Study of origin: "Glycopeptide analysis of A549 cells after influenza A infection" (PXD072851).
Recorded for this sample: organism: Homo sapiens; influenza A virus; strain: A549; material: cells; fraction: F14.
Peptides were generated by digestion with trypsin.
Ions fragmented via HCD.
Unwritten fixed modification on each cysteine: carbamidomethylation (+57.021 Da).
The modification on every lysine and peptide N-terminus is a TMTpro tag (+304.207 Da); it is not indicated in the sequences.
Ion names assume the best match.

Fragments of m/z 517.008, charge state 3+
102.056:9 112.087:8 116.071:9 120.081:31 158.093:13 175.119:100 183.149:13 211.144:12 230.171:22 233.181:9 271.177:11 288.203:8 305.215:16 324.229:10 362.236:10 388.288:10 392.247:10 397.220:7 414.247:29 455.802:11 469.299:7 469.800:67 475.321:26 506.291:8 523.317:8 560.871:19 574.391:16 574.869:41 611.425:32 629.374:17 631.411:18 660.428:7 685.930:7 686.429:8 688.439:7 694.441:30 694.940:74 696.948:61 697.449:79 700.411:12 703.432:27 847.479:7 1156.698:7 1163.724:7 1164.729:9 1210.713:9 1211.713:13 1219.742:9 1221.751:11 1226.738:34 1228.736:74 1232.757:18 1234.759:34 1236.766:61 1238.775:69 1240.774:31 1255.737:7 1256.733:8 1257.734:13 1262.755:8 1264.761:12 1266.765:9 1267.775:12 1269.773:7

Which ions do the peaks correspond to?
175.119 y1
288.203 y2
611.425 y5
392.247 b1
506.291 b2
469.800 b3²⁺
574.869 b5²⁺
631.411 b6²⁺
158.093 y1-NH3
271.177 y2-NH3
324.229 int PII
112.087 imm R-NH3
305.215 intact tag

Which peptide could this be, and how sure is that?
  SNKPIILR (prob. 99%)

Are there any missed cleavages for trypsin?
No missed sites.

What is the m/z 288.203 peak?
The ion y2 accounts for m/z 288.203: the last 2 residues (LR), charge 1+.

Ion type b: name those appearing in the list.
b1, b2, b3, b5 and b6.